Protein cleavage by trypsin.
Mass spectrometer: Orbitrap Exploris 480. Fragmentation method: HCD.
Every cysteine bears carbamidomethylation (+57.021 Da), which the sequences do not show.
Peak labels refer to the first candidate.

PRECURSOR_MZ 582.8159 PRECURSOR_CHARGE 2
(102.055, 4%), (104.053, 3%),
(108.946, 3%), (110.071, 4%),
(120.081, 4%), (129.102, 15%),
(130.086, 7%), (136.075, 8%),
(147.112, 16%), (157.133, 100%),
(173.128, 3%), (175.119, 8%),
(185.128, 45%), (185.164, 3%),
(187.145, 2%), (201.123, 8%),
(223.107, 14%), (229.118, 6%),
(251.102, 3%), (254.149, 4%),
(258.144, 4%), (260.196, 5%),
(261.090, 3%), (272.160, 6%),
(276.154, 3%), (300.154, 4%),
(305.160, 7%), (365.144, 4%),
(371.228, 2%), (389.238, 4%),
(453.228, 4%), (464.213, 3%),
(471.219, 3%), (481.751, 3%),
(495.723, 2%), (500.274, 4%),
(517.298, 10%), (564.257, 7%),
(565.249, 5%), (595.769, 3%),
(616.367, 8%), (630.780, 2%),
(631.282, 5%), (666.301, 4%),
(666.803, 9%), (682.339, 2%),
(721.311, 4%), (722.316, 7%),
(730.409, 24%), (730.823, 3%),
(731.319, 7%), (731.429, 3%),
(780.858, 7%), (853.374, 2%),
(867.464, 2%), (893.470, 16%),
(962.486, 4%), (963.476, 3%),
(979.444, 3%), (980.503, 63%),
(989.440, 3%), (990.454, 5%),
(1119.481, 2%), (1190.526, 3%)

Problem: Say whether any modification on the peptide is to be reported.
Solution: The answer is no.

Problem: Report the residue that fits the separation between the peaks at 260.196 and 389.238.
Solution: The gap equals 129.042 and corresponds to glutamate (E), which has a residue mass of 129.043.

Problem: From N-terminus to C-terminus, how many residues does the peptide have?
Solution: 10 residues.

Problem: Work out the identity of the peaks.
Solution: 147.112 = y1 +K, 260.196 = y2 +I, 389.238 = y3 +E, 517.298 = y4 +Q, 616.367 = y5 +V, 730.409 = y6 +N, 893.470 = y7 +Y, 980.503 = y8 +S, 185.128 = b2 +AL, 272.160 = b3 +S, 129.102 = y1-H2O, 130.086 = y1-NH3, 371.228 = y3-H2O, 500.274 = y4-NH3, 962.486 = y8-H2O, 963.476 = y8-NH3, 481.751 = y8-H2O²⁺, 254.149 = b3-H2O, 157.133 = a2, 173.128 = int(LS-CO), 201.123 = int(LS), 223.107 = int(SY-CO), 251.102 = int(SY), 365.144 = int(SYN), 464.213 = int(SYNV), 471.219 = int(NVQE), 102.055 = immonium E, 136.075 = immonium Y

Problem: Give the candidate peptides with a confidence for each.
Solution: ALSYNVQEIK
Confidence: 99%

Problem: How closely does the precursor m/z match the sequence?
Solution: The theoretical value, m/z 582.8166, yields a relative error of -1.2 ppm.

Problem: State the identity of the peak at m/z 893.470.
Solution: The peak at m/z 893.470 comes from y7, that is, the last 7 residues (YNVQEIK), charge 1+.

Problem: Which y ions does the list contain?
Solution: y1, y2, y3, y4, y5, y6, y7 and y8.